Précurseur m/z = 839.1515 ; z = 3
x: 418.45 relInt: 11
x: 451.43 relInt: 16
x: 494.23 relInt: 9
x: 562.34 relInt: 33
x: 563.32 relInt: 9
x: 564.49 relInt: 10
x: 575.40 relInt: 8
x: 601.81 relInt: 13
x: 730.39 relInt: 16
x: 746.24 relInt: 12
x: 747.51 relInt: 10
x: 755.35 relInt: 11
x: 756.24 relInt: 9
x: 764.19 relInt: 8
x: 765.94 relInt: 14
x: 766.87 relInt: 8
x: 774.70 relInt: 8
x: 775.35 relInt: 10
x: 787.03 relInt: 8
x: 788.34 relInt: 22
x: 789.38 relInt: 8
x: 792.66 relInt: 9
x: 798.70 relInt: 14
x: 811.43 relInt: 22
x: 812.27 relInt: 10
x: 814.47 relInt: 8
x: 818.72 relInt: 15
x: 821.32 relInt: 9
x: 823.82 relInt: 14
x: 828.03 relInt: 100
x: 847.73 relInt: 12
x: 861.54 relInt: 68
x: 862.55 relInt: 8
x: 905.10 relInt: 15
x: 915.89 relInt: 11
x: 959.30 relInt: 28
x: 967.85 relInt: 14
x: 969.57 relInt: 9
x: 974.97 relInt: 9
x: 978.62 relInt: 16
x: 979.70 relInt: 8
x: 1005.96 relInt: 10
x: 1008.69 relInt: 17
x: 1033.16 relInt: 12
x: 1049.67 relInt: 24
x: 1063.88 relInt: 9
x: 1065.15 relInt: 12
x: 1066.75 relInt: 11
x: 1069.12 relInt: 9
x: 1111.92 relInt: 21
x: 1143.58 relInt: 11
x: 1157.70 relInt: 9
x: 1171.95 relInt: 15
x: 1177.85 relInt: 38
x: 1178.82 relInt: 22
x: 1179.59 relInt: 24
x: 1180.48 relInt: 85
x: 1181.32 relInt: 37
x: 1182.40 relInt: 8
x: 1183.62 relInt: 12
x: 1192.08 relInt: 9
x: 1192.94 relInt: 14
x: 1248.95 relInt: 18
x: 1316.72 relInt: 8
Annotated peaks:
y1: 451.43
y7: 1157.70
y11(2+): 828.03
y15(2+): 1049.67
b1: 418.45
b5: 861.54
b6: 1008.69
b15(2+): 1033.16
b5 M+1: 862.55
Assignment: [TMTpro]-ITQVDFPPREIVTYTK[TMTpro]
Probability correct: 0.90
Alternatives: none close
Modifications: a TMTpro tag on the N-terminus and a TMTpro tag on K16; Explained intensity: 24%; Cleavages seen: 5 of 15; Protein: Cytoplasmic dynein 1 intermediate chain 2 (DYNC1I2, Q13409); Protein positions: 143-158; Protein's organism: Homo sapiens; Precursor neutral mass: 2514.433 Da; Stretches of unproven order: T2-D5, P7-R9, E10-T15

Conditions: Source species: Homo sapiens. Sample details: strain: HEK293T; material: cell lysate, soluble fraction after heating; treatment: thermal gradient 42-62 °C (PISA); fraction: 2. Proteolysis was carried out with trypsin. The measurements used Orbitrap Eclipse as the mass spectrometer and CID for fragmentation. MS2 resolution: low (0.5 m/z tolerance).